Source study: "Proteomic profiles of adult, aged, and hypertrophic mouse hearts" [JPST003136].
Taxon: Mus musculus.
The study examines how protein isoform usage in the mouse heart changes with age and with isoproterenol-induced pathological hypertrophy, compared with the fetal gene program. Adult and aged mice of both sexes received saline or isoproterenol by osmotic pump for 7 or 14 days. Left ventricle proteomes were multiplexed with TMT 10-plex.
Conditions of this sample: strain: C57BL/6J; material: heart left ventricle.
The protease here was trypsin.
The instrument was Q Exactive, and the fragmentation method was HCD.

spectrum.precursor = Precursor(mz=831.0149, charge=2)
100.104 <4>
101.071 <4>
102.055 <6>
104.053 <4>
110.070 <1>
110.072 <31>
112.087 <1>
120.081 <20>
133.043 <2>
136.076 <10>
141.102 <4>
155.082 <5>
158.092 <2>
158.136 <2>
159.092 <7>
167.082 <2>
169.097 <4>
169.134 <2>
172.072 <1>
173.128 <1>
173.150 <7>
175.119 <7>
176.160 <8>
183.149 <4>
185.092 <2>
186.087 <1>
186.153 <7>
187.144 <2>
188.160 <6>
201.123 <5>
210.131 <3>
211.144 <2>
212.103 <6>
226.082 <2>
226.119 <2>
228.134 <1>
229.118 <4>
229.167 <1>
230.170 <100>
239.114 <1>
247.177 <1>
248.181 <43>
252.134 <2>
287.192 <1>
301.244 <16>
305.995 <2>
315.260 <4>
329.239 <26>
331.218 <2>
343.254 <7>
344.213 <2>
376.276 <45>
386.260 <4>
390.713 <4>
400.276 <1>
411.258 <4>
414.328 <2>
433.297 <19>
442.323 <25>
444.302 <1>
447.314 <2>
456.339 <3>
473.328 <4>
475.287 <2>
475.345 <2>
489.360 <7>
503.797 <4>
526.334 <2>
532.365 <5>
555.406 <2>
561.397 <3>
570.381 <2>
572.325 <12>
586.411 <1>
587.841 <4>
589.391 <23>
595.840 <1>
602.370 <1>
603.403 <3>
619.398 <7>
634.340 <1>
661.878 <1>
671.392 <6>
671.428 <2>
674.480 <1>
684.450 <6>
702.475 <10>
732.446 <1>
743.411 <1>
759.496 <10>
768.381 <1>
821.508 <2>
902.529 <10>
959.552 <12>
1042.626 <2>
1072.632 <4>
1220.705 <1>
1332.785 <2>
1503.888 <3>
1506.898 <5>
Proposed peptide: [TMT6plex]-VLFLGPWSVGK[TMT6plex]
Probability: 0.99
Modifications: a TMT 6/10/11-plex tag on the N-terminus and a TMT 6/10/11-plex tag on K11; Calculated mass: 1660.0118 Da; Error: +2.1 ppm; Matched intensity: 52%; Taxon: Mus musculus; Observed mass: 1660.015 Da; Specificity: one end was not made by the enzyme; Stretches of unproven order: P6-W7
Peak labels:
  230.170 whole tag
  376.276 y1
  329.239 b1
  442.323 b2
  589.391 b3
  120.081 Imm-F
  433.297 y2
  301.244 a1
  959.552 y7
  902.529 y6
  759.496 b5
  702.475 b4
  619.398 y4
  159.092 Imm-W
  532.365 y3
  1072.632 y8
  561.397 a3
  1332.785 y10
  414.328 a2
  1042.626 b7
  602.370 y4-NH3
  674.480 a4